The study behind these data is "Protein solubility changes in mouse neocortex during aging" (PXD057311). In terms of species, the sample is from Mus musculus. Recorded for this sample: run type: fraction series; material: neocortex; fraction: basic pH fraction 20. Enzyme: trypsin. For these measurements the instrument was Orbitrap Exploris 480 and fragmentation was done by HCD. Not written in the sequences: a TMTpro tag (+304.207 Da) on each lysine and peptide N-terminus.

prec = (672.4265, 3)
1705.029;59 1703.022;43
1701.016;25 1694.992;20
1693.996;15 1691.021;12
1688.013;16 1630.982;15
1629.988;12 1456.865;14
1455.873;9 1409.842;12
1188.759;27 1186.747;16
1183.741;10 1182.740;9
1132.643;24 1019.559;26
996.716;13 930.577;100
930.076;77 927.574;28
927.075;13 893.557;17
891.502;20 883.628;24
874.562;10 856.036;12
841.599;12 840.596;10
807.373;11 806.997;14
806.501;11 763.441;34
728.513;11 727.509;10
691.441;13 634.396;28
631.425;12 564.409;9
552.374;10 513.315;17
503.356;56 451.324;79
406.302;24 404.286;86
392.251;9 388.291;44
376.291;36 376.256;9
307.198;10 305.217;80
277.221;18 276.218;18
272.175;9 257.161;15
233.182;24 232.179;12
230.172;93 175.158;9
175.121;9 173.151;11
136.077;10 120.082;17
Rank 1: VVMEQQLKK
Conf.: 0.99
Formula: C72[13C]21H162N16[15N]6O23S
Error: +7.2 ppm
Intensity explained: 35%
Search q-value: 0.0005
Protein match: Phosphatidylinositide phosphatase SAC2 (Inpp5f, Q8CDA1)
Position in protein: 475-483
Residues the ladder does not order: none
Peak annotations:
404.286,b1
305.217,intact tag
451.324,y1
503.356,b2
376.291,a1
763.441,b4
634.396,b3
1019.559,b6
1132.643,b7
883.628,y2
891.502,b5
806.997,y8^2+ isotope
996.716,y3
691.441,y6^2+
806.501,y8^2+